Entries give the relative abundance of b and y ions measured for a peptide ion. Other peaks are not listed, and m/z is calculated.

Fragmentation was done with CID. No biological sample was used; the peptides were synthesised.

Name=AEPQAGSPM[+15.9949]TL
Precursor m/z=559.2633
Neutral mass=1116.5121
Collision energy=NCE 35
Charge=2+
      No.      mass  Relative       ion
=======================================
        1  201.0870        41        b2
        2  233.1496        21        y2
        3  298.1397        21        b3
        4  380.1850        31        y3
        5  426.1983       227        b4
        6  477.2378      1000        y4
        7  497.2354       557        b5
        8  554.2569        31        b6
        9  564.2698       155        y5
       10  621.2913       557        y6
       11  641.2889       969        b7
       12  692.3284       412        y7
       13  885.3771        52        b9
       14  917.4397        41        y9
       15  986.4247        21       b10
$$$$

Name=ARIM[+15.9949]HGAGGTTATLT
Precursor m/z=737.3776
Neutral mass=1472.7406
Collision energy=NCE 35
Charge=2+
      No.      mass  Relative       ion
=======================================
        1  341.2296        63        b3
        2  484.7402        32   b10(2+)
        3  488.2650        63        b4
        4  535.2640        79   b11(2+)
        5  567.2664        48   y12(2+)
        6  570.7826       270   b12(2+)
        7  607.3297        48        y6
        8  621.3064       746   b13(2+)
        9  623.8085        16   y13(2+)
       10  625.3239       127        b5
       11  664.3512       175        y7
       12  677.8484      1000   b14(2+)
       13  682.3453        32        b6
       14  721.3727        32        y8
       15  753.3824        95        b7
       16  810.4039        32        b8
       17  849.4312        32       y10
       18  867.4254        32        b9
       19  968.4731        48       b10
       20  986.4902        48       y11
       21 1069.5208        32       b11
       22 1133.5255        48       y12
       23 1140.5579        79       b12
       24 1241.6056        16       b13
$$$$

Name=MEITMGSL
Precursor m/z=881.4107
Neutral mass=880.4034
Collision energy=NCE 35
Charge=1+
      No.      mass  Relative       ion
=======================================
        1  261.0904        30        b2
        2  276.1554        30        y3
        3  374.1744        70        b3
        4  407.1959       110        y4
        5  475.2221       330        b4
        6  508.2436       360        y5
        7  606.2626       410        b5
        8  621.3276       210        y6
        9  663.2841       310        b6
       10  750.3702      1000        y7
$$$$

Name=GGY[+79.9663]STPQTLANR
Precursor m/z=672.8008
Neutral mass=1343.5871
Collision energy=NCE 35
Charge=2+
      No.      mass  Relative       ion
=======================================
        1  289.1619        80        y2
        2  358.0799       110        b3
        3  360.1990       300        y3
        4  445.1119        50        b4
        5  473.2831       120        y4
        6  546.1595       220        b5
        7  574.3307       150        y5
        8  615.7794        30   y10(2+)
        9  644.2901        10   y11(2+)
       10  702.3893        20        y6
       11  771.2709        50        b7
       12  799.4421      1000        y7
       13  872.3186        40        b8
       14  900.4897       110        y8
       15  985.4026       140        b9
       16  987.5218        90        y9
       17 1056.4398        70       b10
       18 1170.4827        30       b11
$$$$

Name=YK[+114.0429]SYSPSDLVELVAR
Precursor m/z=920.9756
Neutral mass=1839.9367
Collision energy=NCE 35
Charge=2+
      No.      mass  Relative       ion
=======================================
        1  345.2245        60        y3
        2  400.2554        10    y7(2+)
        3  406.2085       270        b2
        4  457.7689        30    y8(2+)
        5  458.3085       100        y4
        6  493.2405       150        b3
        7  587.3511       150        y5
        8  593.3273        10   y11(2+)
        9  656.3038       140        b4
       10  686.4196       100        y6
       11  743.3359       350        b5
       12  799.5036       160        y7
       13  839.4440       100   y14(2+)
       14  840.3887        20        b6
       15  914.5306        10        y8
       16 1001.5626        40        y9
       17 1042.4476        60        b8
       18 1098.6154      1000       y10
       19 1155.5317        40        b9
       20 1185.6473       660       y11
       21 1254.6001        90       b10
       22 1348.7107       340       y12
       23 1383.6427        50       b11
       24 1435.7427       960       y13
       25 1496.7268        70       b12
       26 1595.7952        70       b13
       27 1666.8323        30       b14
$$$$

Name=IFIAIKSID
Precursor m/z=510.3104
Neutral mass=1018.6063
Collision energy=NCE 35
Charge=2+
      No.      mass  Relative       ion
=======================================
        1  247.1288        20        y2
        2  261.1598       540        b2
        3  334.1609        20        y3
        4  374.2438       210        b3
        5  380.2342        80    y7(2+)
        6  443.7917        80    b8(2+)
        7  445.2809       210        b4
        8  453.7684       410    y8(2+)
        9  462.2558       150        y4
       10  558.3650       110        b5
       11  575.3399       240        y5
       12  646.3770       490        y6
       13  686.4600        30        b6
       14  759.4611      1000        y7
       15  773.4920        40        b7
       16  886.5760       120        b8
       17  906.5295        50        y8
$$$$

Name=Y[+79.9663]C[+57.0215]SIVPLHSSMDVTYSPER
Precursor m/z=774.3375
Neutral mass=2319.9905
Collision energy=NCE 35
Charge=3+
      No.      mass  Relative       ion
=======================================
        1  376.6823        20    y6(2+)
        2  401.2143        70        y3
        3  404.0676       100        b2
        4  488.2463       150        y4
        5  491.0996        30        b3
        6  549.2502        10    y9(2+)
        7  569.2436        10    b9(2+)
        8  592.7662        20   y10(2+)
        9  604.1837        50        b4
       10  612.7596        30   b10(2+)
       11  636.2823        20   y11(2+)
       12  651.3097       230        y5
       13  678.2798        30   b11(2+)
       14  703.2521       190        b5
       15  704.8117        80   y12(2+)
       16  735.7933       120   b12(2+)
       17  752.3574       370        y6
       18  761.3538        30   y13(2+)
       19  785.3275        30   b13(2+)
       20  800.3049        10        b6
       21  809.8801      1000   y14(2+)
       22  835.8513       160   b14(2+)
       23  851.4258        50        y7
       24  859.4143       350   y15(2+)
       25  913.3889        30        b7
       26  915.9564        90   y16(2+)
       27  917.3830        90   b15(2+)
       28  959.4724       160   y17(2+)
       29  960.8990       100   b16(2+)
       30  966.4527        70        y8
       31 1039.4877        20   y18(2+)
       32 1050.4479        30        b8
       33 1073.9467        10   b18(2+)
       34 1097.4932        40        y9
       35 1271.5573        10       y11
$$$$